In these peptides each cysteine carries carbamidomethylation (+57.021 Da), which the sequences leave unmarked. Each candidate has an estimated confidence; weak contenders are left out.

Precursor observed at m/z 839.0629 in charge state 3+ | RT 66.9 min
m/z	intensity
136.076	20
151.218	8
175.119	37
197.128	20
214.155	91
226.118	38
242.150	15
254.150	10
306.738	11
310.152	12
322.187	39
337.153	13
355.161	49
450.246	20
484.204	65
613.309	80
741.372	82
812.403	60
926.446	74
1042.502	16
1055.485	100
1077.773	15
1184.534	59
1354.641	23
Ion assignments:
Y immonium	136.08
y1	175.12
a2	214.16
internal PQ	226.12
b2	242.15
y2	322.19
internal PQE-H2O	337.15
internal PQE	355.16
y3	450.25
internal PQEE	484.20
y4	613.31
y5	741.37
y6	812.40
y7	926.45
y8	1055.49
y9	1184.53
y11	1354.64
Best match: QIPQEEYTATGLEENAQYQFR
Reliability: 0.99
Modifications: none | Mass error: +0.2 ppm | Explained intensity: 90% | Cleavages seen: 11 of 20 | Protein match: Titin (Ttn, A2ASS6) | Protein positions: 21034-21054 | Organism: Mus musculus | Precursor neutral mass: 2514.167 Da

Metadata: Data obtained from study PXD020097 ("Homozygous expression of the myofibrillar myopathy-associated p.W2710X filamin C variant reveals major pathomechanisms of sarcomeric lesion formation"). The origin of the sample is Mus musculus. Sample conditions: material: soleus muscle fiber sarcoplasm, laser-microdissected; extract: tryptic digest. Peptides were generated by digestion with trypsin. MS instrument: Q Exactive.